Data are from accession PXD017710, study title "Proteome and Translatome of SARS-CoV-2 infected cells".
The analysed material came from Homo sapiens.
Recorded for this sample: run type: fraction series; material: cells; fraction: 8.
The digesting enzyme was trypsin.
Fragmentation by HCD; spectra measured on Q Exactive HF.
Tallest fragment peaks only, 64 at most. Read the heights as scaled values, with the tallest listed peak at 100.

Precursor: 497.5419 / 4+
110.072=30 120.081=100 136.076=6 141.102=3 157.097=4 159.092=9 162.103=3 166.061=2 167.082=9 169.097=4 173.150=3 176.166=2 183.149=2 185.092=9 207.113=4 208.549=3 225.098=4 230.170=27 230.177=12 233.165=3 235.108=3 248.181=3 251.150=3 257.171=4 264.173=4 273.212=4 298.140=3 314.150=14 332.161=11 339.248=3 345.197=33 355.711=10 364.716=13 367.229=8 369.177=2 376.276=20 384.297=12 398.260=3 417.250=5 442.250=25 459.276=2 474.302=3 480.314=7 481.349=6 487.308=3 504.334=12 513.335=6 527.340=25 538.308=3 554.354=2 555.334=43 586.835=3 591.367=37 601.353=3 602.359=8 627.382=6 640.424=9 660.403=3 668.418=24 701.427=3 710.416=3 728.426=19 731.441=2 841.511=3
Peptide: [+229.1629]-DPILFPSFIHSQK[+229.1629], 99%
Elemental formula: C89[13C]8H149N19[15N]2O23; Calculated mass: 1986.1344 Da; Intensity explained: 77%; Bonds covered: 11 of 12; Protein's organism: Homo sapiens
Assignments:
ion	m/z
imm(F)	120.081
b3	555.334
y3	591.367
b1	345.197
imm(H)	110.072
tag ion	230.170
b2	442.250
a3	527.340
b4	668.418
y1	376.276
y4	728.426
internal-FPS-H2O	314.150
y4++	364.716
y2	504.334
internal-FPS	332.161
y4-H2O++	355.711
internal-PS	185.092
internal-PS-H2O	167.082
a4	640.424
internal-PS-CO	157.097
internal-SF-CO	207.113
internal-HS	225.098
internal-IH	251.150
y4-H2O	710.416
y2-NH3	487.308
internal-SF	235.108
y5	841.511
y7++	538.308
y8++	586.835